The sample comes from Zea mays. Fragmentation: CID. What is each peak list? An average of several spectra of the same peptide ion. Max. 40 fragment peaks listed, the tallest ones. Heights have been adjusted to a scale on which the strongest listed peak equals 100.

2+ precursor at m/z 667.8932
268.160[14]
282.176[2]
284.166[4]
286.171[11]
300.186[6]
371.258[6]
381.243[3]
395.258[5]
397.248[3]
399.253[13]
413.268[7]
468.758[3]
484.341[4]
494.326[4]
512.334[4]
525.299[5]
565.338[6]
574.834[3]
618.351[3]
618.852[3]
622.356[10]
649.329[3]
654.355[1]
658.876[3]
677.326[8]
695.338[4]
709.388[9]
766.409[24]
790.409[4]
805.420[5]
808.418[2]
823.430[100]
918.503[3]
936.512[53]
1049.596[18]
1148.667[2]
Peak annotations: 284.166 [y2 +HK]; 397.248 [y3 +L]; 565.338 [y5 +PA]; 622.356 [y6 +G]; 709.388 [y7 +S]; 766.409 [y8 +G]; 823.430 [y9 +G]; 936.512 [y10 +L]; 468.758 [y10 2+]; 1049.596 [y11 +L]; 525.299 [y11 2+]; 1148.667 [y12 +V]; 574.834 [y12 2+]; 618.351 [y13 2+ +S]; 286.171 [b3 +VSV]; 399.253 [b4 +L]; 512.334 [b5 +L]; 805.420 [y9-H2O]; 918.503 [y10-H2O]; 268.160 [b3-H2O]; 381.243 [b4-H2O]; 494.326 [b5-H2O]; 371.258 [a4]; 484.341 [a5]; 658.876 [prec-H2O 2+]; 282.176 [int(PAL)]; 300.186 [int(SVL)]; 413.268 [int(SVLL)]; 618.852 [y13 2+ isotope]
Candidate: VSVLLGGSGPALHK - almost certain, 99%
Calculated mass: 1333.7718 Da; Backbone bonds with an ion: 11 of 13